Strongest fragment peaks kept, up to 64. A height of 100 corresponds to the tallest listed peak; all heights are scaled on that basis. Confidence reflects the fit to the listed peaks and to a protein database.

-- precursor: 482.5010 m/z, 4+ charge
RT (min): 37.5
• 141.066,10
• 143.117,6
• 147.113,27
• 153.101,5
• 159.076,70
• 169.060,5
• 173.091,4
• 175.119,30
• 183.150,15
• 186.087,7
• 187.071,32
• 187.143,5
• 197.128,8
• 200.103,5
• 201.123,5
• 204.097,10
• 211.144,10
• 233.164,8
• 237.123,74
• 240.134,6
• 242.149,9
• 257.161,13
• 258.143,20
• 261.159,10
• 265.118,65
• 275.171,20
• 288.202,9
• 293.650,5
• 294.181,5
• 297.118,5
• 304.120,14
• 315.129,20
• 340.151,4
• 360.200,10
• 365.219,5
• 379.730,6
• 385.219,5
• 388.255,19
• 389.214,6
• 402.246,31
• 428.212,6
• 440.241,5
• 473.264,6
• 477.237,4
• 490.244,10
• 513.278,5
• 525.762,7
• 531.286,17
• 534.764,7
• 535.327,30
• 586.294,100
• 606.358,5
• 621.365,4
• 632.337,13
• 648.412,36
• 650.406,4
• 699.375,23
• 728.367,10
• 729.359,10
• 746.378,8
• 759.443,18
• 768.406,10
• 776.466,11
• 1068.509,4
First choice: PLYHHFTTAINTENIR
P(correct): 0.99
PTMs: none
Calculated monoisotopic mass: 1925.9748 Da
Precursor error: +0.1 ppm
Matched intensity: 20%
Bond coverage: 8 of 15
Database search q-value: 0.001
Species: Bos taurus
Observed mass: 1925.975 Da
Peaks accounted for:
• 141.066,10 = ?
• 143.117,6 = ?
• 147.113,27 = ?
• 153.101,5 = ?
• 159.076,70 = ?
• 169.060,5 = ?
• 173.091,4 = ?
• 175.119,30 = y1+
• 183.150,15 = a2+
• 186.087,7 = ?
• 187.071,32 = ?
• 187.143,5 = ?
• 197.128,8 = ?
• 200.103,5 = ?
• 201.123,5 = ?
• 204.097,10 = ?
• 211.144,10 = b2+
• 233.164,8 = ?
• 237.123,74 = ?
• 240.134,6 = ?
• 242.149,9 = ?
• 257.161,13 = ?
• 258.143,20 = ?
• 261.159,10 = ?
• 265.118,65 = ?
• 275.171,20 = ?
• 288.202,9 = y2+
• 293.650,5 = ?
• 294.181,5 = ?
• 297.118,5 = ?
• 304.120,14 = ?
• 315.129,20 = ?
• 340.151,4 = ?
• 360.200,10 = ?
• 365.219,5 = ?
• 379.730,6 = ?
• 385.219,5 = y3-NH3+
• 388.255,19 = ?
• 389.214,6 = ?
• 402.246,31 = y3+
• 428.212,6 = ?
• 440.241,5 = ?
• 473.264,6 = ?
• 477.237,4 = ?
• 490.244,10 = b8-H2O++
• 513.278,5 = y4-H2O+
• 525.762,7 = b9-H2O++
• 531.286,17 = y4+
• 534.764,7 = b9++
• 535.327,30 = ?
• 586.294,100 = ?
• 606.358,5 = ?
• 621.365,4 = ?
• 632.337,13 = y5+
• 648.412,36 = ?
• 650.406,4 = ?
• 699.375,23 = ?
• 728.367,10 = y6-H2O+
• 729.359,10 = y6-NH3+
• 746.378,8 = y6+
• 759.443,18 = ?
• 768.406,10 = ?
• 776.466,11 = ?
• 1068.509,4 = b9+

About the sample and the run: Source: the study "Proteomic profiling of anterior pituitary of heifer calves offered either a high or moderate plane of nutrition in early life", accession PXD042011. The sample originates from Bos taurus. Proteins were cut into peptides with trypsin. Data were collected with HCD fragmentation on Q Exactive HF.